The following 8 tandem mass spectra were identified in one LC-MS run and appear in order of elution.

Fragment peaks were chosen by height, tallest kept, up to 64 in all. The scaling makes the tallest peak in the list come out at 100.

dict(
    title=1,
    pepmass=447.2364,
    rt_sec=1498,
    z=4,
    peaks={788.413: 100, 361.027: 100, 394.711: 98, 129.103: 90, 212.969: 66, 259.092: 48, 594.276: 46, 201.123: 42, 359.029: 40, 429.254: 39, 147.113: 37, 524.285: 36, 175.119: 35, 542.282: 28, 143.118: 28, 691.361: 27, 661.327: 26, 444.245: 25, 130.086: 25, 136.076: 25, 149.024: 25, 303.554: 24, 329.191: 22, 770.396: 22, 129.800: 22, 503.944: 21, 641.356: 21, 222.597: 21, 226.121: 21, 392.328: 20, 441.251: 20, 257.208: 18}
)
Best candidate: SKGPATVEEVPSEAKEK
P(correct): 90%
Next best: nothing close
Bond coverage: 7 of 16 | Taxon: Bos taurus
Annotated peaks: 129.103 is y(1)-H2O, 130.086 is y(1)-NH3, 147.113 is y(1), 394.711 is y(7) 2+, 441.251 is b(5), 444.245 is y(8) 2+, 524.285 is b(6)-H2O, 641.356 is b(7), 691.361 is y(6), 770.396 is b(8), 788.413 is y(7)

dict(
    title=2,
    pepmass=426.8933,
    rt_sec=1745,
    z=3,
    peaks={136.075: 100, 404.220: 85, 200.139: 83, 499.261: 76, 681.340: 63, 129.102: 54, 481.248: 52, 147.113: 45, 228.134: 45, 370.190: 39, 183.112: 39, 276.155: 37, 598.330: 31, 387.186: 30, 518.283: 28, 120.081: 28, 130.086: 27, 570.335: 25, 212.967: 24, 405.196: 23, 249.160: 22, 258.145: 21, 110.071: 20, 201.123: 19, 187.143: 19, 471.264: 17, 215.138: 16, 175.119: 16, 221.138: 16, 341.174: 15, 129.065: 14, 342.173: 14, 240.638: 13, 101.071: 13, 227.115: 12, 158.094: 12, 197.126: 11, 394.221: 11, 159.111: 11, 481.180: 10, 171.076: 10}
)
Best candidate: RAPSSVYLEEK
P(correct): 99%
Next best: nothing close
Bond coverage: 6 of 10 | Taxon: Bos taurus
Annotated peaks: 129.102 is y(1)-H2O, 130.086 is y(1)-NH3, 136.075 is Y immonium, 147.113 is y(1), 258.145 is y(2)-H2O, 276.155 is y(2), 341.174 is y(5) 2+, 387.186 is y(3)-H2O, 394.221 is b(4)-H2O, 405.196 is y(3), 471.264 is a(5), 481.248 is b(5)-H2O, 499.261 is b(5), 518.283 is y(4), 570.335 is a(6), 598.330 is b(6), 681.340 is y(5)

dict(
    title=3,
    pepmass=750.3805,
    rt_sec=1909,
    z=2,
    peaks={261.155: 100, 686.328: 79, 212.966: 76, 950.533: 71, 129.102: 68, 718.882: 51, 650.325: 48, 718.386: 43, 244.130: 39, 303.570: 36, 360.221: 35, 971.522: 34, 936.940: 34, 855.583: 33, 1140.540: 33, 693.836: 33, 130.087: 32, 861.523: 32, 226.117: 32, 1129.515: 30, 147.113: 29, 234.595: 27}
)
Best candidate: LSSM(+15.99)DPTHAALVNK
P(correct): 90%
Next best: nothing close
Bond coverage: 6 of 13
Annotated peaks: 129.102 is y(1)-H2O, 130.087 is y(1)-NH3, 147.113 is y(1), 244.130 is y(2)-NH3, 261.155 is y(2), 360.221 is y(3), 650.325 is y(12) 2+, 693.836 is y(13) 2+, 950.533 is y(9), 1140.540 is b(11)

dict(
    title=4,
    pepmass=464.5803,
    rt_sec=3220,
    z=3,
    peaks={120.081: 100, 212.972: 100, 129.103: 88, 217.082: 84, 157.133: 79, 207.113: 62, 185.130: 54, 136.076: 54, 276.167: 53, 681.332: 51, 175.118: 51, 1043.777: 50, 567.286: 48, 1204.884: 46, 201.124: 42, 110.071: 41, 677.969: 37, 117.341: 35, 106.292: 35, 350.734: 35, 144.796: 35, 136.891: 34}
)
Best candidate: IAAIDNLNQYTR
P(correct): 90%
Next best: nothing close
Bond coverage: 5 of 11
Annotated peaks: 136.076 is Y immonium, 157.133 is a(2), 175.118 is y(1), 185.130 is b(2), 276.167 is y(2), 567.286 is y(4), 681.332 is y(5)

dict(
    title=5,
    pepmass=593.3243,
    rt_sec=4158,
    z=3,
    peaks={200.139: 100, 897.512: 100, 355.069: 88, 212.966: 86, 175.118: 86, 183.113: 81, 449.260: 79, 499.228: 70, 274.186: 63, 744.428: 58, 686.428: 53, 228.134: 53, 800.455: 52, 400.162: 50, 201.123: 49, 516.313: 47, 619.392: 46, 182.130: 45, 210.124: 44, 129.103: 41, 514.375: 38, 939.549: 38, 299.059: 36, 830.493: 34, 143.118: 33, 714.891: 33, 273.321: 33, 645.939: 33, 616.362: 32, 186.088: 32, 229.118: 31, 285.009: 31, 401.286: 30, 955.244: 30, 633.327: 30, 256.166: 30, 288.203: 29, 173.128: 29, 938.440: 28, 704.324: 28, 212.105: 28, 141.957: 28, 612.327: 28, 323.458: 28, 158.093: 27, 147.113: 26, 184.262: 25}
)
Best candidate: FDHVPLATPNGDILIR
P(correct): 99%
Next best: nothing close
Bond coverage: 8 of 15 | Taxon: Bos taurus
Annotated peaks: 158.093 is y(1)-NH3, 175.118 is y(1), 288.203 is y(2), 400.162 is b(3), 401.286 is y(3), 449.260 is y(8) 2+, 499.228 is b(4), 514.375 is y(4), 800.455 is y(7), 897.512 is y(8)

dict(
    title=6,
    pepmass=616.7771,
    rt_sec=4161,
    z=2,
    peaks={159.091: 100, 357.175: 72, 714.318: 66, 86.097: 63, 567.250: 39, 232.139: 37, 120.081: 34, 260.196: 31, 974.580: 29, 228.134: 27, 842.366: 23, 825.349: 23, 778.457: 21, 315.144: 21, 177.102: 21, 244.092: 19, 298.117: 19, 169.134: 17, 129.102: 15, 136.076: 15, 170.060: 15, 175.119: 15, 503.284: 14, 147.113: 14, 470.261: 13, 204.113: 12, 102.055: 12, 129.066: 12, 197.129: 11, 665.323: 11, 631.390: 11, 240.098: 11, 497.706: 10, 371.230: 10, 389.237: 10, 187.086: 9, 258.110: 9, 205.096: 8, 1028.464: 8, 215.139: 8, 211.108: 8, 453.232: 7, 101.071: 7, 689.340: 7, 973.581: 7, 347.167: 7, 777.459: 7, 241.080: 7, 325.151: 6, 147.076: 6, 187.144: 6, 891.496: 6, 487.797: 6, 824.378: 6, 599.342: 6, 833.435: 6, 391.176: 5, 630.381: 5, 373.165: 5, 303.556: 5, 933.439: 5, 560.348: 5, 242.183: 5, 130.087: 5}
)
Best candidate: GFWQFGYDGR
P(correct): 99%
Next best: nothing close
Bond coverage: 7 of 9
Annotated peaks: 101.071 is Q immonium, 120.081 is F immonium, 136.076 is Y immonium, 159.091 is W immonium, 175.119 is y(1), 177.102 is a(2), 187.086 is b(2)-H2O, 205.096 is b(2), 232.139 is y(2), 347.167 is y(3), 373.165 is b(3)-H2O, 391.176 is b(3), 567.250 is y(5), 714.318 is y(6), 825.349 is y(7)-NH3, 1028.464 is y(8)

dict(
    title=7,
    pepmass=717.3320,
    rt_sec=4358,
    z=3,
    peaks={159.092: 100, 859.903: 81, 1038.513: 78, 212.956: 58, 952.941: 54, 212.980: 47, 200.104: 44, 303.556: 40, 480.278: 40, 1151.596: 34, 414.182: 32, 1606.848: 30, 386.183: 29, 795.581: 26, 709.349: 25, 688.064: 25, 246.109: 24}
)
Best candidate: SGTWWDEHLSEENVSFVK
P(correct): 90%
Next best: nothing close
Bond coverage: 6 of 17 | Taxon: Bos taurus
Annotated peaks: 159.092 is W immonium, 246.109 is b(3), 414.182 is b(4)-H2O, 480.278 is y(4), 709.349 is y(12) 2+, 859.903 is y(14) 2+, 952.941 is y(15) 2+, 1038.513 is y(9), 1151.596 is y(10)

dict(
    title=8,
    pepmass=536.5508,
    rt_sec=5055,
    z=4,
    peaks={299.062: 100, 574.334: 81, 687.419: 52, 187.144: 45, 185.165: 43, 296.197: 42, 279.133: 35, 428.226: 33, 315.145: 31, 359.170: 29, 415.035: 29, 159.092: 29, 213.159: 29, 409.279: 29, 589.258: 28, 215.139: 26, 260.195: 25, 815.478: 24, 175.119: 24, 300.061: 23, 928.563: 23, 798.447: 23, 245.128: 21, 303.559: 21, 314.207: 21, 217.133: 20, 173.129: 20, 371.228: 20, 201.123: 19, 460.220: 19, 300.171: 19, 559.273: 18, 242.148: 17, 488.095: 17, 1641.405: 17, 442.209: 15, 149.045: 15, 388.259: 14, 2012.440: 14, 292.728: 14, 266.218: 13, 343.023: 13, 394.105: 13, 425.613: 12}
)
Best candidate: IVTIAEPFNTELQLWQIK
P(correct): 90%
Next best: nothing close
Bond coverage: 8 of 17 | Taxon: Bos taurus
Annotated peaks: 159.092 is W immonium, 185.165 is a(2), 213.159 is b(2), 260.195 is y(2), 296.197 is b(3)-H2O, 314.207 is b(3), 359.170 is internal PFN, 371.228 is y(3)-NH3, 388.259 is y(3), 409.279 is b(4)-H2O, 460.220 is internal PFNT, 574.334 is y(4), 589.258 is internal PFNTE, 687.419 is y(5), 798.447 is y(6)-NH3, 815.478 is y(6), 928.563 is y(7)

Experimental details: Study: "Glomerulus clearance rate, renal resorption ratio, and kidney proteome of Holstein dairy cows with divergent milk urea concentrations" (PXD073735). Sample organism: Bos taurus. Digest: trypsin. Acquisition was done on Q Exactive HF.